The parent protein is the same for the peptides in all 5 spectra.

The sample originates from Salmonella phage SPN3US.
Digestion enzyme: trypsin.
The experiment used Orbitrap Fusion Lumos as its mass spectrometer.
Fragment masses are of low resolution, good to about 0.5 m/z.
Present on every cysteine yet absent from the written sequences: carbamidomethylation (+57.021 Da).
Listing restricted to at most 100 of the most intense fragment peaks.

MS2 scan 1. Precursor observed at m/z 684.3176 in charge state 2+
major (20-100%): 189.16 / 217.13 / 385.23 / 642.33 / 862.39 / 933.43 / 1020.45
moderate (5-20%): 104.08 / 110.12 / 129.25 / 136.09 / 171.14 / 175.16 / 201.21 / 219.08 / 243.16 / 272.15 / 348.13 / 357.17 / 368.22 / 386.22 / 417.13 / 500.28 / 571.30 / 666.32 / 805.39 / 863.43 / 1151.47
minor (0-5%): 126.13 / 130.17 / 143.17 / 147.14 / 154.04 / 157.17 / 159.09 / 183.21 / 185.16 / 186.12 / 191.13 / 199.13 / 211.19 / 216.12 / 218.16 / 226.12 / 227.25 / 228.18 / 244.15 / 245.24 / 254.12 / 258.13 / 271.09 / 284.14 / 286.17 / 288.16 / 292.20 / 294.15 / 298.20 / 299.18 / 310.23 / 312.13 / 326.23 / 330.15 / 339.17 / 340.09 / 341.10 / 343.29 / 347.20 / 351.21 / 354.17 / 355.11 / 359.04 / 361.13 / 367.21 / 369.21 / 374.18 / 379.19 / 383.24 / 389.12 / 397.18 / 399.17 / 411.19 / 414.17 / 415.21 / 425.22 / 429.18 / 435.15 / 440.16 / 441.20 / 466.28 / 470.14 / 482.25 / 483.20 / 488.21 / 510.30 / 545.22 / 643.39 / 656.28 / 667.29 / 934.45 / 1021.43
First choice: SEMSAGYAADPIR
Confidence in the match: near certain, 99%
Peak annotations:
104.08 → imm M
136.09 → imm Y
175.16 → y1
189.16 → a2
199.13 → b2-H2O
217.13 → b2
288.16 → y2
330.15 → b3-H2O
348.13 → b3
367.21 → y3-H2O
368.22 → y3-NH3
369.21 → y3-NH3 iso1
385.23 → y3
386.22 → y3 iso1
417.13 → b4-H2O
435.15 → b4
482.25 → y4-H2O
483.20 → y4-NH3
488.21 → b5-H2O
500.28 → y4
545.22 → b6-H2O
571.30 → y5
642.33 → y6
643.39 → y6 iso1
805.39 → y7
862.39 → y8
863.43 → y8 iso1
933.43 → y9
934.45 → y9 iso1
1020.45 → y10
1021.43 → y10 iso1
1151.47 → y11

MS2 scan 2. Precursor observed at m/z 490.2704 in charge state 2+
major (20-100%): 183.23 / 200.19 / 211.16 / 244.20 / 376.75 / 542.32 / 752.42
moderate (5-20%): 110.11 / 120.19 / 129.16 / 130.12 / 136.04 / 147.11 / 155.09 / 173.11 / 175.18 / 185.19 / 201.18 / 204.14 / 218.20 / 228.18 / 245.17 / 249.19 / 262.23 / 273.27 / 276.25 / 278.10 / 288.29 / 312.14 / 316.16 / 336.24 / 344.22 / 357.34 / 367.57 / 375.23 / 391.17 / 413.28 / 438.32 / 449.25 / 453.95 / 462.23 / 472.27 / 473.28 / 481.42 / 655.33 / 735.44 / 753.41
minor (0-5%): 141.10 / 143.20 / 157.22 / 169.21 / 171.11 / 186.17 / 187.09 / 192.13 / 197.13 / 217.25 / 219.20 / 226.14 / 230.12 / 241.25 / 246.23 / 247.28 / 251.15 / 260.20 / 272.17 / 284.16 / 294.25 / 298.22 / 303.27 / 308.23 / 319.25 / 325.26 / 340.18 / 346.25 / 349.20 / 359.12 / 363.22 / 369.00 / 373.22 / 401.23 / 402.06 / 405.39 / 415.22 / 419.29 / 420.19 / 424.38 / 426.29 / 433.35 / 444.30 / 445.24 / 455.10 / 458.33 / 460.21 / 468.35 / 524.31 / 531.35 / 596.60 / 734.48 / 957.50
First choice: NLPIETHR
Confidence in the match: near certain, 99%
Peak annotations:
110.11 → imm H
175.18 → y1
200.19 → a2
211.16 → b2-NH3
228.18 → b2
294.25 → y2-H2O
308.23 → b3-NH3
312.14 → y2
325.26 → b3
376.75 → y6++
413.28 → y3
438.32 → b4
481.42 → precursor-H2O++
524.31 → y4-H2O
542.32 → y4
655.33 → y5
734.48 → y6-H2O
735.44 → y6-NH3
752.42 → y6
753.41 → y6 iso1

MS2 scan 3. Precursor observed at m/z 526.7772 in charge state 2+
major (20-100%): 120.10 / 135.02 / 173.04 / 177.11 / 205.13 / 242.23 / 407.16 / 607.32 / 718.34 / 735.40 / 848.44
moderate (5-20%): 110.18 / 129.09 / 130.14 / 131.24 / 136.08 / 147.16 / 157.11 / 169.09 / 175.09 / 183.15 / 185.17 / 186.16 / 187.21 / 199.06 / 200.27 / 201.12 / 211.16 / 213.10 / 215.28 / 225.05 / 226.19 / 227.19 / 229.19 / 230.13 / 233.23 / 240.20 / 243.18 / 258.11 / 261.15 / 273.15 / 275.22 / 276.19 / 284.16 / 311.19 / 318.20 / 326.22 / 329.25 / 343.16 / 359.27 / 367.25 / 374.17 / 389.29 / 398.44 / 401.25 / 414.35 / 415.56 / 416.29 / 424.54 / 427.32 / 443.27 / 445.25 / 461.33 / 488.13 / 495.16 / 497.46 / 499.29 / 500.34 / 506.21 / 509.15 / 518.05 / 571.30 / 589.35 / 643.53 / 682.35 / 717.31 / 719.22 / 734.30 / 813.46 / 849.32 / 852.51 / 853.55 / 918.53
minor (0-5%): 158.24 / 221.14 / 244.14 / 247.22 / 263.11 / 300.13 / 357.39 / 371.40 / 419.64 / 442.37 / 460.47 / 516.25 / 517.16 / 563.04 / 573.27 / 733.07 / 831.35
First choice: GFLQTVMEK
Confidence in the match: near certain, 99%
Peak annotations:
120.10 → imm F
129.09 → y1-H2O
147.16 → y1
177.11 → a2
205.13 → b2
258.11 → y2-H2O
276.19 → y2
300.13 → b3-H2O
318.20 → b3
407.16 → y3
506.21 → y4
518.05 → precursor-H2O++
589.35 → y5-H2O
607.32 → y5
718.34 → y6-NH3
719.22 → y6-NH3 iso1
735.40 → y6
848.44 → y7
849.32 → y7 iso1

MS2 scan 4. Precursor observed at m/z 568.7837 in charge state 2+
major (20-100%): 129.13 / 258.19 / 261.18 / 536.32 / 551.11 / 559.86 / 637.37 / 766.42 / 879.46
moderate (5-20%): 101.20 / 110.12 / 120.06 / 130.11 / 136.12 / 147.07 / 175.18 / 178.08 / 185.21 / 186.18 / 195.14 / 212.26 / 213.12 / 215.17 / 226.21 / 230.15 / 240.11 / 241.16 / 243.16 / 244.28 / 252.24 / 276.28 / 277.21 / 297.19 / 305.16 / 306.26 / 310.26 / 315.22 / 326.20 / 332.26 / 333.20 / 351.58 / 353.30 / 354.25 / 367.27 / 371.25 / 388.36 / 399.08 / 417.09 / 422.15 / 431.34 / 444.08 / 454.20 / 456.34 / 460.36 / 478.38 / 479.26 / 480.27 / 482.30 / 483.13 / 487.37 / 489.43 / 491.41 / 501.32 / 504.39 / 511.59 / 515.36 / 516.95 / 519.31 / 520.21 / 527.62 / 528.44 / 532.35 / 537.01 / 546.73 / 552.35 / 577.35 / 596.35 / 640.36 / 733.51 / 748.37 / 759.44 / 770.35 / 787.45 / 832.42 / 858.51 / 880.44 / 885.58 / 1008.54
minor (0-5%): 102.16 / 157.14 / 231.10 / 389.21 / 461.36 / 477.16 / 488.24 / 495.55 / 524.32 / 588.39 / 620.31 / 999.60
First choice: QEIETGFANK
Confidence in the match: near certain, 99%
Peak annotations:
101.20 → a1
120.06 → imm F
129.13 → y1-H2O
147.07 → y1
230.15 → a2
240.11 → b2-H2O
243.16 → y2-H2O
258.19 → b2
261.18 → y2
315.22 → y3-NH3
332.26 → y3
353.30 → b3-H2O
354.25 → b3-NH3
371.25 → b3
479.26 → y4
482.30 → b4-H2O
519.31 → y5-NH3
536.32 → y5
559.86 → precursor-H2O++
620.31 → y6-NH3
637.37 → y6
640.36 → b6-H2O
748.37 → y7-H2O
766.42 → y7
787.45 → b7-H2O
858.51 → b8-H2O
879.46 → y8
880.44 → y8 iso1
1008.54 → y9

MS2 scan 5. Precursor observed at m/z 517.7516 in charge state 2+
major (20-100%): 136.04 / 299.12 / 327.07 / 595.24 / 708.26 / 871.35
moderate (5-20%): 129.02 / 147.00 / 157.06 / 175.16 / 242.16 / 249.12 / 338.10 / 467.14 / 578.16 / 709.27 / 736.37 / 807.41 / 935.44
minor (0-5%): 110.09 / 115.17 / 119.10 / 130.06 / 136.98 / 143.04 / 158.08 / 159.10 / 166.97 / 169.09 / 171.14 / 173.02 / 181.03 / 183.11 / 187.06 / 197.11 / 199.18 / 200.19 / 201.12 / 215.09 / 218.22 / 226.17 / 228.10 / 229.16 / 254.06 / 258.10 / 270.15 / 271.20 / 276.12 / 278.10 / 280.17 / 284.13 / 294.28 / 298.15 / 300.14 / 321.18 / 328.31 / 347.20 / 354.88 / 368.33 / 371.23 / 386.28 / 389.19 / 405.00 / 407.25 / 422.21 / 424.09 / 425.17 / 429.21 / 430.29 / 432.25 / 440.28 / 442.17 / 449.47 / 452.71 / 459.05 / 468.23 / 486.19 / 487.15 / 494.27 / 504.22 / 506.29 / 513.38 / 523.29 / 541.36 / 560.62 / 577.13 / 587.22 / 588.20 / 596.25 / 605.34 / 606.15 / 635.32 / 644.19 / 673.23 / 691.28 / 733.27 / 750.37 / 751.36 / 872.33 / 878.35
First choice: YYLQEYR
Confidence in the match: near certain, 99%
Peak annotations:
157.06 → y1-H2O
175.16 → y1
299.12 → a2
321.18 → y2-NH3
327.07 → b2
338.10 → y2
467.14 → y3
468.23 → y3 iso1
577.13 → y4-H2O
578.16 → y4-NH3
595.24 → y4
596.25 → y4 iso1
691.28 → y5-NH3
708.26 → y5
709.27 → y5 iso1
871.35 → y6
872.33 → y6 iso1

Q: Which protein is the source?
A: Uncharacterized protein (SPN3US_0030, G5DEC3).

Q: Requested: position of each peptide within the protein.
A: NLPIETHR (162-169), GFLQTVMEK (198-206), QEIETGFANK (277-286), SEMSAGYAADPIR (428-440), YYLQEYR (450-456).

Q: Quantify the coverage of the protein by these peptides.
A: The covered part amounts to 47 of 535 residues (9%).